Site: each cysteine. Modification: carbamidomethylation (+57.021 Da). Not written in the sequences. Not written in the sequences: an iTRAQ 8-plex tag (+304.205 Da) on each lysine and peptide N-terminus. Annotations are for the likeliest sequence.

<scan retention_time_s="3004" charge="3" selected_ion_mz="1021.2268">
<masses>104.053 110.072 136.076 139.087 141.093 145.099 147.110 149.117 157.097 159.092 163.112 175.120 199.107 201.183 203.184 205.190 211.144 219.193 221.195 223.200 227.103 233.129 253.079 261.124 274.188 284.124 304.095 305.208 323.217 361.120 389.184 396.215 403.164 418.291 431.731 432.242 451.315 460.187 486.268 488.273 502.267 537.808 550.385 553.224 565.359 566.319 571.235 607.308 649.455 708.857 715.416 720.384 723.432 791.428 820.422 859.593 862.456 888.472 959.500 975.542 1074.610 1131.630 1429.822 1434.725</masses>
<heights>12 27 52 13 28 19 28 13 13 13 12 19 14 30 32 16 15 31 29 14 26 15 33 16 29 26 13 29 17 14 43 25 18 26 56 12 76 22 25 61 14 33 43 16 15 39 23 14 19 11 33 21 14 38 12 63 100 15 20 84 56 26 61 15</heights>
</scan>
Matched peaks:
104.053: immonium M
284.124: PEG internal
304.095: GMN(+0.98) internal
361.120: GMN(+0.98)G internal
403.164: VGMN(+0.98) internal
451.315: y1
550.385: y2
571.235: PEGGTE internal
649.455: y3
715.416: y11++
720.384: b4
791.428: b5
859.593: y5
862.456: b6
975.542: b7
1074.610: b8
1131.630: b9
1429.822: y11
1434.725: b12
Leading candidate: SQAEAAIVGMN(+0.98)GVVPEGGTEPLVVK [95%]
Monoisotopic mass: 3060.6627 Da; Error: -1.3 ppm; Matched intensity: 41%; Cleavages seen: 12 of 24; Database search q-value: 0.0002; Observed mass: 3060.659 Da; Order not shown by the fragments: S1-E4, M10-G12, P15-E20, P21-L22

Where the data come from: Species: Penaeus vannamei. Conditions of this sample: material: hepatopancreas; treatment: white spot syndrome virus infection; time: 12 h post infection. Proteins were cut into peptides with trypsin. The instrument was Q Exactive HF.